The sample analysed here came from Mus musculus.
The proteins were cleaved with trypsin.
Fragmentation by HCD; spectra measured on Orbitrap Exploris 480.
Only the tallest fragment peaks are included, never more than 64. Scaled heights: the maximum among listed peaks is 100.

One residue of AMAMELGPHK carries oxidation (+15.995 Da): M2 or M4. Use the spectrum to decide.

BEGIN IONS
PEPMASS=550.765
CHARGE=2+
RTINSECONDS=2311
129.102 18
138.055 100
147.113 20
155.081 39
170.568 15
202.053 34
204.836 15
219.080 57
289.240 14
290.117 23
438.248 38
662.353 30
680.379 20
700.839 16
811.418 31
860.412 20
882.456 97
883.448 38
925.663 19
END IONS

Ion evidence (b2 at 219.080, y7 at 811.418 and y8 at 882.456) fits M2, not M4. With the modification at M2, the peptide reads AM[Oxidation]AMELGPHK.

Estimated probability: 99%
Marked peaks:
m/z 147.113: y1 +K
m/z 438.248: y4 +GPH
m/z 680.379: y6 +EL
m/z 811.418: y7 +M
m/z 882.456: y8 +A
m/z 219.080: b2 +AM[Oxidation]
m/z 290.117: b3 +A
m/z 129.102: y1-H2O
m/z 155.081: b2-CH4SO